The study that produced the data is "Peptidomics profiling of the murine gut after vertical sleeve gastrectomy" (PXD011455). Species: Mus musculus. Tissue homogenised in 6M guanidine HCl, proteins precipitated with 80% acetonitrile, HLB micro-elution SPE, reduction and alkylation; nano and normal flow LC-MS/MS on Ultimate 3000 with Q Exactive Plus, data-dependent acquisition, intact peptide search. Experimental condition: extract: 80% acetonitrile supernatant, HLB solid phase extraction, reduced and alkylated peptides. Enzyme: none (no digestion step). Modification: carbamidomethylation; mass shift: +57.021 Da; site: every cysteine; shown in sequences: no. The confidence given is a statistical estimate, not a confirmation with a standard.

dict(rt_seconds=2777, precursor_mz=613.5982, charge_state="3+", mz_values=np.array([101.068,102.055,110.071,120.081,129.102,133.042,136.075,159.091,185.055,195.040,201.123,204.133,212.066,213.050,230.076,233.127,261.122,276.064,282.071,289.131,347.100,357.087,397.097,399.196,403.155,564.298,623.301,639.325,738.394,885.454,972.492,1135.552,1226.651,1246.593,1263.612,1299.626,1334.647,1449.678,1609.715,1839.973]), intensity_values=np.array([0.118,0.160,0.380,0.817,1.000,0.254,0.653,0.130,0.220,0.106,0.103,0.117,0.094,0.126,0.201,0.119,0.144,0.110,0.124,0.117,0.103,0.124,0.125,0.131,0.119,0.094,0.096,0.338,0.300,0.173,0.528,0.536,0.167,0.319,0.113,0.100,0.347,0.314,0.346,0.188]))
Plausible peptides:
- DNCDAQYSFVCKFKG | secure
Cleavages seen: 10 of 14; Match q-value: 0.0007; Source protein: Lithostathine-1 (Reg1, P43137); Residues: 151-165; Observed mass: 1837.773 Da
What each peak is:
120.08 F immonium
133.04 C(cam) immonium
136.08 Y immonium
204.13 y2
212.07 b2-H2O
213.05 b2-NH3
230.08 b2
276.06 int(CD)
289.13 int(CK)
347.10 int(CDA)
623.30 y10-H2O^2+
639.33 y5
738.39 y6
885.45 y7
972.49 y8
1135.55 y9
1246.59 y10-NH3
1263.61 y10
1334.65 y11
1449.68 y12
1609.72 y13